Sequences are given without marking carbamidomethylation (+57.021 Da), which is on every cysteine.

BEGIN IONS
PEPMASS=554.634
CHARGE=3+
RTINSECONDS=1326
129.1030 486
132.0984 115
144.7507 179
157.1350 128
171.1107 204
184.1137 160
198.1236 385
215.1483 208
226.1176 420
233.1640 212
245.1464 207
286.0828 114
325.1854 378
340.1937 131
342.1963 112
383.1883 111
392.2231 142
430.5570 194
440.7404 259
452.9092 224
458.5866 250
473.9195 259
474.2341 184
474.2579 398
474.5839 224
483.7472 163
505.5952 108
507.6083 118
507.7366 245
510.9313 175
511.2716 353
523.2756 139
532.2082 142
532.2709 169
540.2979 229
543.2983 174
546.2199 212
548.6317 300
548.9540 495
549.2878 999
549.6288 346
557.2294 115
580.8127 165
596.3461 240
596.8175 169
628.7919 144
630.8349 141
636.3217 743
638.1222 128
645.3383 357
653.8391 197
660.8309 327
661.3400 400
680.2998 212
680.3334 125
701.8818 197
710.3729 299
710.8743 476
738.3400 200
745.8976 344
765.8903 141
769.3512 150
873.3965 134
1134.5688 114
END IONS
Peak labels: 132.0984 y1 | 215.1483 a2 | 226.1176 b2-NH3 | 325.1854 b3-NH3 | 340.1937 b6-NH3^2 | 473.9195 y12^3 | 474.2579 y12^3 iso1 | 483.7472 y8^2 | 523.2756 y9-H2O^2 | 532.2709 y9^2 | 548.6317 p-H2O^3 | 548.9540 p-NH3^3 | 636.3217 b11-NH3^2 | 660.8309 y11^2 | 710.3729 y12^2 | 710.8743 y12^2 iso1 | 745.8976 y13^2 | 765.8903 b13^2 | 1134.5688 b10-NH3
Rank 1: K[+43.0058]AVEKPPQTEHIEL (confidence 30%)

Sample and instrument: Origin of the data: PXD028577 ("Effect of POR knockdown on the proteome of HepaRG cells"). Sample from Homo sapiens. Proteomic effects of CRISPR/Cas9-mediated POR knockdown in the human hepatic cell line HepaRG were studied. Two independent POR knockdown lines were compared with a vector control line using label-free LC-MS/MS, with three biological replicates each. Digested with trypsin. Spectra were acquired on 6550 iFunnel Q-TOF LC/MS.